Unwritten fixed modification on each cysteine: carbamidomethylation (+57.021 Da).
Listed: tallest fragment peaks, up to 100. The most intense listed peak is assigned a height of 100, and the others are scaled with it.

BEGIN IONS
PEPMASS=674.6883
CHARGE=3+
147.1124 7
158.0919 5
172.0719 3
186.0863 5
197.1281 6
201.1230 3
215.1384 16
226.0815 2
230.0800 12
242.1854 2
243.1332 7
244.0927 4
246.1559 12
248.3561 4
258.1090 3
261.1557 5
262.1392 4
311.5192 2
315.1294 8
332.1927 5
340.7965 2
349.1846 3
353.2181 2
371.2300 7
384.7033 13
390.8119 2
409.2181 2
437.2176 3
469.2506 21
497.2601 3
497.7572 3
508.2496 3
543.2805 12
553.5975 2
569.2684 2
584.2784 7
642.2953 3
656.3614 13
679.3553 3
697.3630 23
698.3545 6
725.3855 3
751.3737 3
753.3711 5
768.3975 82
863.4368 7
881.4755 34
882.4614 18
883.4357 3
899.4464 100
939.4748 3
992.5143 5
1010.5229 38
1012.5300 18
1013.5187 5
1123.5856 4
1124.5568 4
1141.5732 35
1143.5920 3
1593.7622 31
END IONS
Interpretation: KLEGDINELEIALDHANK
Chance of being right: 0.99
Alternatives: n/a
Formula: C87H144N24O31 | Calculated monoisotopic mass: 2021.0429 Da | Mass error: +0.1 ppm | Bond coverage: 14 of 17 | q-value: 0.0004 | From protein: Myosin-4 (unc-54, P02566) | Location: 1626-1643 | Protein's organism: Caenorhabditis elegans | Observed mass: 2021.043 Da | Order not shown by the fragments: K1-L2, G4-D5, N7-E8
Matched peaks: 899.4464: b8 | 768.3975: y7 | 1010.5229: y9 | 1141.5732: b10 | 881.4755: y8 | 697.3630: y6 | 469.2506: y4 | 1012.5300: b9 | 215.1384: internal-LE-28 | 656.3614: b6 | 384.7033: y7^2 | 543.2805: b5 | 243.1332: internal-LE | 147.1124: y1 | 371.2300: b3 | 584.2784: y5 | 261.1557: y2 | 332.1927: y3 | 992.5143: y9-18 | 186.0863: internal-AN | 753.3711: b7-17 | 158.0919: internal-AN-28 | 1124.5568: b10-17 | 244.0927: internal-NE | 437.2176: internal-ALDH | 751.3737: y7-17 | 349.1846: y6^2 | 679.3553: y6-18 | 226.0815: internal-NE-18 | 353.2181: b3-18 | 242.1854: b2

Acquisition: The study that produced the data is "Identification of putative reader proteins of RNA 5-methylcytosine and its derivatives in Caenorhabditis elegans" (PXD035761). The sample was obtained from Caenorhabditis elegans. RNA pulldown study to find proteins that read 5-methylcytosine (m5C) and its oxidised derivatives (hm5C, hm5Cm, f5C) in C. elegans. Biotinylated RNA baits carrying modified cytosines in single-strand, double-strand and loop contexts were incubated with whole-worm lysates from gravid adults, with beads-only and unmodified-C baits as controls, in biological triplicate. Experimental condition: material: whole worm lysate, RNA bait pulldown; time: gravid adult; medium: NGM plates with E. coli HB101. Enzymatic digestion was performed using trypsin. Data acquired on Q Exactive. Where isotope peaks gave a fragment's charge, it was converted to its singly charged m/z.